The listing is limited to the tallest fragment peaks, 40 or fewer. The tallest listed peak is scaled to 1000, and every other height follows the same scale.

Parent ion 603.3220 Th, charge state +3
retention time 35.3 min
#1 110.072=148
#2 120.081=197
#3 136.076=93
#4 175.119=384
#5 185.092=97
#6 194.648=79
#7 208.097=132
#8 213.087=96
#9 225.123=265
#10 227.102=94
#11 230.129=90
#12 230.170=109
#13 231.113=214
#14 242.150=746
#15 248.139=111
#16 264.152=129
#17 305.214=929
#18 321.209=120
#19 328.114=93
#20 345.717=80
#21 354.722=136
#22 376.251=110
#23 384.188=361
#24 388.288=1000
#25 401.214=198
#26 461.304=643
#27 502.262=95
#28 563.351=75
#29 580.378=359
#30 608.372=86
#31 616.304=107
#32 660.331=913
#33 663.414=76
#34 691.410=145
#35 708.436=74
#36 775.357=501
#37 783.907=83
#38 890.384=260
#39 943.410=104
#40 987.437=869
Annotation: 175.119 -> y1 | 401.214 -> y3 | 502.262 -> y4 | 660.331 -> y6 | 775.357 -> y7 | 890.384 -> y8 | 987.437 -> y9 | 783.907 -> y11++ | 242.150 -> b2 | 384.188 -> y3-NH3 | 225.123 -> b2-NH3 | 185.092 -> internal-PD-CO | 213.087 -> internal-PD | 227.102 -> internal-PE | 328.114 -> internal-PDD | 580.378 -> internal-FK(tmtpro) | 708.436 -> internal-QFK(tmtpro) | 120.081 -> F immonium | 305.214 -> intact tag
Likeliest peptide: IQFK(tmtpro)PDDGTTPER [99%]
Modifications: a TMTpro tag on K4 | Error: +0.3 ppm | Explained intensity: 64% | Bond coverage: 8 of 12 | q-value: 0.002 | Residues the ladder does not order: I1-Q2, F3-K4, G8-T9, P11-E12

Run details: The sample was sourced from Homo sapiens. PC3 cells treated with gemfibrozil or DMSO, heat-challenged at several temperatures, soluble proteins digested, TMT16 labelled and pooled per temperature, fractionated offline, analysed on a Q Exactive. Sample details: strain: PC3; fraction: 5. Enzymatic digestion was performed using trypsin. Fragment spectra were generated by HCD and measured on Q Exactive.